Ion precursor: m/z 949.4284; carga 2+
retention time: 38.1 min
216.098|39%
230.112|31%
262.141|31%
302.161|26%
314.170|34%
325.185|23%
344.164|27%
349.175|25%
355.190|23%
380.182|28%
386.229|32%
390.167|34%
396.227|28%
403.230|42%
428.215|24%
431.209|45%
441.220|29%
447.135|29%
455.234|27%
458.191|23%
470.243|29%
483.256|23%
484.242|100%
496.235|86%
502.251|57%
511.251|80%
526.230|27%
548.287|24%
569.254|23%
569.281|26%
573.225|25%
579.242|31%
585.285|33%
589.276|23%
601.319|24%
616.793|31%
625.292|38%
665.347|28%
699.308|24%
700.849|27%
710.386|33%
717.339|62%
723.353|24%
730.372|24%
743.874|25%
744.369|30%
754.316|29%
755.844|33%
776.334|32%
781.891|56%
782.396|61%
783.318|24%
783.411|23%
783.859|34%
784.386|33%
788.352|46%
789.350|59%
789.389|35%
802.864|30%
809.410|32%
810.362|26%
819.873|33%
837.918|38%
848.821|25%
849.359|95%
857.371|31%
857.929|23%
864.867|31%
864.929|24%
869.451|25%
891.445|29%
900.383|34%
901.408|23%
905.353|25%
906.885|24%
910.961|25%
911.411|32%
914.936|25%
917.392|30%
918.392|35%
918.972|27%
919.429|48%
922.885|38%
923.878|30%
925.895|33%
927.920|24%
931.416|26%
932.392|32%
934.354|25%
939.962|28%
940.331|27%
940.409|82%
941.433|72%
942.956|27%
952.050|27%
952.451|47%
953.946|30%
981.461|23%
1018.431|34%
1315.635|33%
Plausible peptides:
#1 LSETATNYTEYEFSDK	firm
Theoretical neutral mass: 1896.8265 Da; Error: +8.3 ppm; Bonds covered: 11 of 15; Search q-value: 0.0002; Residues the ladder does not order: L1-S2, E3-T4, T6-N7, D15-K16
Assignments: y2 = 262.141; y3 = 349.175; y4 = 496.235; y5 = 625.292; y6 = 788.352; y7 = 917.392; y8 = 1018.431; y14(2+) = 849.359; b4 = 431.209; b5 = 502.251; b7 = 717.339; b9 = 981.461; y13-17(2+) = 776.334; b5-18 = 484.242; b6-18 = 585.285; p-18(2+) = 940.409

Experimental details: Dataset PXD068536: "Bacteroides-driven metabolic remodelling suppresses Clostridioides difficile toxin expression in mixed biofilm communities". Organism of origin: Phocaeicola dorei CL02T00C15. The sample: strain: CL02T00C15; medium: SAB+ broth. The proteins were cleaved with trypsin. The instrument used was timsTOF Pro.